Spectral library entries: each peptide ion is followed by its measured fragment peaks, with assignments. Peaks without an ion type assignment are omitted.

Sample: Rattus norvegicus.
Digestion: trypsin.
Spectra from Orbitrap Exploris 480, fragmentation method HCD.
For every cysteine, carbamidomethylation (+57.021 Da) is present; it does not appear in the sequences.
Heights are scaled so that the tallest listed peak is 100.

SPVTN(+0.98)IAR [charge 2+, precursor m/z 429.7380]
157.097 20 a2 / 169.133 14 int PV-CO /
173.129 2 int VT-CO / 175.119 8 y1 /
185.092 20 b2 / 197.128 7 int PV /
201.124 1 int VT / 229.129 2 y2-NH3 /
246.157 2 y2 / 266.151 4 b3-H2O /
284.161 5 b3 / 298.176 1 int PVT /
328.691 1 y6-H2O 2+ / 342.214 2 y3-NH3 /
359.240 32 y3 / 367.200 1 b4-H2O /
377.216 4 y7-H2O 2+ / 385.207 2 b4 /
386.223 10 y7 2+ / 456.254 2 y4-H2O /
457.243 2 y4-NH3 / 474.267 27 y4 /
557.302 4 y5-H2O / 558.294 4 y5-NH3 /
575.315 100 y5 / 656.374 2 y6-H2O /
674.384 50 y6 / 771.430 5 y7
Assignment confidence: firm, 99%

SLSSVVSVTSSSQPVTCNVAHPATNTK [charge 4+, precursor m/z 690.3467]
129.102 3 y1-H2O / 157.060 4 int SS-H2O /
159.113 4 int SV-CO / 169.133 13 int PV-CO /
173.128 52 a2 / 175.072 4 int SS /
187.107 6 int SV / 197.128 9 int PV /
201.124 23 b2 / 216.097 5 int SQ /
248.160 4 y2 / 256.129 13 int SSV-H2O /
270.145 9 b3-H2O / 274.140 6 int SSV /
288.155 10 b3 / 298.178 5 int PVT /
357.176 11 b4-H2O / 362.206 4 y3 /
373.208 4 int SSVV / 376.131 4 int TCN /
446.258 4 a5 / 456.247 20 b5-H2O /
463.252 8 y4 / 474.253 8 b5 /
503.922 8 y14 3+ / 504.255 9 y14 3+ 13C /
534.285 5 y5 / 555.312 8 b6-H2O /
573.329 5 b6 / 606.789 5 y11 2+ /
613.326 4 y6-H2O / 614.325 5 y6-NH3 /
631.340 80 y6 / 642.342 13 b7-H2O /
648.316 4 y12-H2O 2+ / 657.319 37 y12 2+ /
660.355 4 b7 / 671.322 11 int PVTCNV /
706.851 11 y13 2+ / 741.410 7 b8-H2O /
746.370 8 y14-H2O 2+ / 746.871 9 y14-NH3 2+ /
750.388 7 y7-H2O / 755.376 100 y14 2+ /
768.402 20 y7 / 810.403 7 y15-H2O 2+ /
810.896 14 y15-NH3 2+ / 839.436 29 y8 /
842.454 4 b9-H2O / 938.507 8 y9 /
949.951 5 y18 2+ / 1000.487 6 y19 2+ /
1052.547 10 y10 / 1212.567 13 y11 /
1313.627 17 y12 / 1509.754 17 y14
Assignment confidence: firm, 99%

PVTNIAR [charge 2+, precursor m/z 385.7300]
169.133 32 a2 / 175.119 5 y1 /
197.129 8 b2 / 201.123 1 int VT /
216.098 5 int TN / 229.130 2 y2-NH3 /
246.157 2 y2 / 298.177 2 b3 /
315.166 1 int VTN / 329.183 3 int TNI /
342.212 2 y3-NH3 / 359.241 3 y3 /
376.724 2 parent-H2O 2+ / 456.256 2 y4-NH3 /
473.283 10 y4 / 556.320 2 y5-H2O /
557.306 4 y5-NH3 / 574.330 100 y5 /
655.387 6 y6-H2O / 673.398 48 y6
Assignment confidence: firm, 99%

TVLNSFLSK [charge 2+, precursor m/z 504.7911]
120.081 8 F immonium / 129.102 6 y1-H2O /
147.113 4 y1 / 173.128 77 a2 /
201.123 20 b2 / 228.135 4 int LN /
234.146 10 y2 / 315.168 7 int LNS /
347.231 9 y3 / 349.151 9 int NSF /
462.235 10 int LNSF / 494.301 7 y4 /
581.332 20 y5 / 695.377 35 y6 /
790.438 4 y7-H2O / 808.455 100 y7
Assignment confidence: firm, 99%